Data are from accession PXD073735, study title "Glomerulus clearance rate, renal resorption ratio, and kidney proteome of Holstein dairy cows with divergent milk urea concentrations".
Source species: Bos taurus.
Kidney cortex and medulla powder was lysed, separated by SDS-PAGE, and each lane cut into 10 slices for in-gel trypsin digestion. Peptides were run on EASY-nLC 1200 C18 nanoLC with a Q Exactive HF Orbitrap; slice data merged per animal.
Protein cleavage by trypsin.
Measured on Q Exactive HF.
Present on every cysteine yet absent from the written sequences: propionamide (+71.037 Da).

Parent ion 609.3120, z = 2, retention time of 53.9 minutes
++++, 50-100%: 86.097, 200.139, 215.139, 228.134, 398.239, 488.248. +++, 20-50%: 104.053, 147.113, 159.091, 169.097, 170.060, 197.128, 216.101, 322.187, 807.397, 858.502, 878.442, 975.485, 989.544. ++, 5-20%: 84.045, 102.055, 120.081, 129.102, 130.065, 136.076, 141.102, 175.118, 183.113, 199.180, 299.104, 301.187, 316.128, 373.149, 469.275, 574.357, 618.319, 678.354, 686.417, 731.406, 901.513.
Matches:
1) EIPAEQLDFR (99%)
Molecular formula: C54H84N14O18
Precursor mass error: +0.5 ppm
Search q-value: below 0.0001
Protein: Myosin light chain kinase, smooth muscle (MYLK, A0AAA9SPU5)
Protein positions: 935-944
Observed mass: 1216.609 Da
Interpreted peaks:
imm. E-H2O 84.045
imm. L/I 86.097
a1 102.055
imm. F 120.081
y1 175.118
a2 215.139
y2 322.187
y8 2+ 488.248
y5 678.354
y6 807.397
y7 878.442
y8 975.485